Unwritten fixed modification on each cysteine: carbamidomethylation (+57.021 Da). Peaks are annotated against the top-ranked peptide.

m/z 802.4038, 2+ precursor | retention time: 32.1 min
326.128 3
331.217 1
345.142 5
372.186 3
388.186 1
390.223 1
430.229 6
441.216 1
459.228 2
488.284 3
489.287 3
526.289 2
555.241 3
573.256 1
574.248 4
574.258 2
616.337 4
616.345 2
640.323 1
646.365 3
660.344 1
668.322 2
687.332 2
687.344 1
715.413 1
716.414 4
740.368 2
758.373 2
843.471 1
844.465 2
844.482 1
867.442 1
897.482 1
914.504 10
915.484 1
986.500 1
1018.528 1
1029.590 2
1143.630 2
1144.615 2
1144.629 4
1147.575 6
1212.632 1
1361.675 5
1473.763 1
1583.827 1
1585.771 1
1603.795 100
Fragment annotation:
  331.22 y2+ +RR
  646.37 y5+ +SLD
  1018.53 y9+
  1147.58 y10+ +E
  1361.68 y12+ +VD
  1603.80 prec+
Peptide: LEVDESGLDSLDRR
Chance of being right: 90%
Error: +5.1 ppm; Cleavages seen: 5 of 13; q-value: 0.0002; Protein: Holliday junction branch migration complex subunit RuvB (ruvB, B8H454); Location: 252-265; Taxon: Caulobacter vibrioides; Measured neutral mass: 1602.793 Da

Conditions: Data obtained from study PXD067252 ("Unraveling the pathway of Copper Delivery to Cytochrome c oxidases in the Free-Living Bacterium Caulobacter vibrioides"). The sample originates from Caulobacter vibrioides NA1000. Recorded for this sample: strain: NA1000; material: whole cells. Protease for the digest: trypsin. Acquired on timsTOF Pro.